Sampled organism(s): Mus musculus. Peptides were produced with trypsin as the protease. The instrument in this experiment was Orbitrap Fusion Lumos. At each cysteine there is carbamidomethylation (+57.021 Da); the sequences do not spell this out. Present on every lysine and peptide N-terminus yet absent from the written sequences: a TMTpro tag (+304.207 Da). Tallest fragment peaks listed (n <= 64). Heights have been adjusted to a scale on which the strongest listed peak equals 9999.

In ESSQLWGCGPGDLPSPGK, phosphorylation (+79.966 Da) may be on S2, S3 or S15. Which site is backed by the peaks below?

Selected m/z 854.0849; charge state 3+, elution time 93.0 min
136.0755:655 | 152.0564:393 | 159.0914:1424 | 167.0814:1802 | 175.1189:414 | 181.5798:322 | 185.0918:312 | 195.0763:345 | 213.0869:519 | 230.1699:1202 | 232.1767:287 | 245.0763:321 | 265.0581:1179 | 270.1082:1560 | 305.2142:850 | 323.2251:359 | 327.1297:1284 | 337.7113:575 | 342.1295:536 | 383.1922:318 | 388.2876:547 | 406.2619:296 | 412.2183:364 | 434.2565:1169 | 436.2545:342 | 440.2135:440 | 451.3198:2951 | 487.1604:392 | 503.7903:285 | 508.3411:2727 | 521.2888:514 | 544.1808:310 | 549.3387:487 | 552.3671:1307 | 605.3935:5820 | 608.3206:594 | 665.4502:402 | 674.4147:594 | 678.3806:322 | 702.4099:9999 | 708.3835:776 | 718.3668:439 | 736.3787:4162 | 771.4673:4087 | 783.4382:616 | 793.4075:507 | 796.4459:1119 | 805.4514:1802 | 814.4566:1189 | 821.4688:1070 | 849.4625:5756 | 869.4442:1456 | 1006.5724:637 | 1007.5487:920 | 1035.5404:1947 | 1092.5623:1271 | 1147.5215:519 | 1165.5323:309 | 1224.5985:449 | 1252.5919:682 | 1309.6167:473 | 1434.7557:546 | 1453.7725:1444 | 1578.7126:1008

For b4 at 736.3787, b5 at 849.4625 and b6 at 1035.5404, S15 gives a match and placement on S3 gives none. S15 fits b4 at 736.3787, b5 at 849.4625 and b6 at 1035.5404; the alternative, S2, fails to. Localized to S15: ESSQLWGCGPGDLPS[+79.9663]PGK.

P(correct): 0.99
Peak labels: [(605.3935, "y3"), (849.4625, "b5"), (736.3787, "b4"), (771.4673, "y5-98"), (451.3198, "y1"), (508.3411, "y2"), (1035.5404, "b6"), (270.1082, "int PGD"), (869.4442, "y5"), (159.0914, "imm. W"), (327.1297, "int GPGD"), (1092.5623, "b7"), (265.0581, "int PS[+79.9663]"), (434.2565, "b1"), (821.4688, "a5"), (1578.7126, "b12"), (1007.5487, "a6"), (305.2142, "tag ion"), (708.3835, "a4"), (1252.5919, "b8"), (608.3206, "b3"), (674.4147, "y4-98"), (337.7113, "y4-98^2+"), (521.2888, "b2"), (1309.6167, "b9"), (1224.5985, "a8"), (718.3668, "b4-18"), (383.1922, "int PGDL"), (406.2619, "a1")]